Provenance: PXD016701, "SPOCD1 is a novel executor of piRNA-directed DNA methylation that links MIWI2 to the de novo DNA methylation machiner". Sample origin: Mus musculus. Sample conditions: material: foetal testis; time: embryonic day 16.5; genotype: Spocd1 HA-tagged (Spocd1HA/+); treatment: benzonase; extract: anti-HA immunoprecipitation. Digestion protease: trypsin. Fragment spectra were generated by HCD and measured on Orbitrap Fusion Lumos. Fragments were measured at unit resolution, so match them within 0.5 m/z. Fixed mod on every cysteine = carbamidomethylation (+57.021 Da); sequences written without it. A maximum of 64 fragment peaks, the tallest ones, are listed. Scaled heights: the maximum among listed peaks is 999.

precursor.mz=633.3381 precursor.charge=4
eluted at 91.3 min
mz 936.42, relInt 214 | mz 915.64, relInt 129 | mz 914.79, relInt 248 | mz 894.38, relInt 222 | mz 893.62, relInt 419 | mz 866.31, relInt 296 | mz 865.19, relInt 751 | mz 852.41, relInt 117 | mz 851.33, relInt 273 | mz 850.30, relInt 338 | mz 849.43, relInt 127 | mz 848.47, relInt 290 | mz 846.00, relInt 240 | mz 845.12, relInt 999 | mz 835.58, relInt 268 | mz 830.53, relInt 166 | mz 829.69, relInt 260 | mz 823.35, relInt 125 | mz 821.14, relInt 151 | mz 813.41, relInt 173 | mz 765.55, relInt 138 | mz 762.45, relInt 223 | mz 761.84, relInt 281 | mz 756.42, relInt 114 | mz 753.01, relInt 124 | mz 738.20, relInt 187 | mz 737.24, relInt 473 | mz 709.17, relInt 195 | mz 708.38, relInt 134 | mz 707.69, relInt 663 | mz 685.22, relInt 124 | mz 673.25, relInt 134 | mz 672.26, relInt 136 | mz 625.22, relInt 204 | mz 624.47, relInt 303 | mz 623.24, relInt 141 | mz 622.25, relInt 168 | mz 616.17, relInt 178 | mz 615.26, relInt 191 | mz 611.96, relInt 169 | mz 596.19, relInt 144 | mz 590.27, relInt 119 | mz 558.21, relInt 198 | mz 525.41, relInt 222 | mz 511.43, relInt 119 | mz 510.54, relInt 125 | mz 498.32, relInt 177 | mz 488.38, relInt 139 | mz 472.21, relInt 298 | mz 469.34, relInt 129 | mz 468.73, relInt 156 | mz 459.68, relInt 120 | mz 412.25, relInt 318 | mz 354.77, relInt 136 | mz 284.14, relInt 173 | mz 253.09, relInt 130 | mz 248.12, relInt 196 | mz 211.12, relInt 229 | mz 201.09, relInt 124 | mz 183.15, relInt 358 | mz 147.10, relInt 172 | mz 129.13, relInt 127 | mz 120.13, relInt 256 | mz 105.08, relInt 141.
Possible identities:
  SCPGETAVAEDPAGLKVPLLLHQK (99%)
Modifications: only the fixed ones
Formula: C111H184N30O35S
Monoisotopic mass: 2529.3261 Da
Precursor mass error: -1.1 ppm
Explained intensity: 23%
Cleavages seen: 9 of 23
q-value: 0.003
Species: Mus musculus
Peak annotations:
147.10: y1
412.25: y3
525.41: y4
848.47: y7
707.69: y13²⁺
829.69: y15²⁺
865.19: y16²⁺
914.79: y17²⁺
248.12: b2
685.22: b7-H2O
849.43: y7 M+1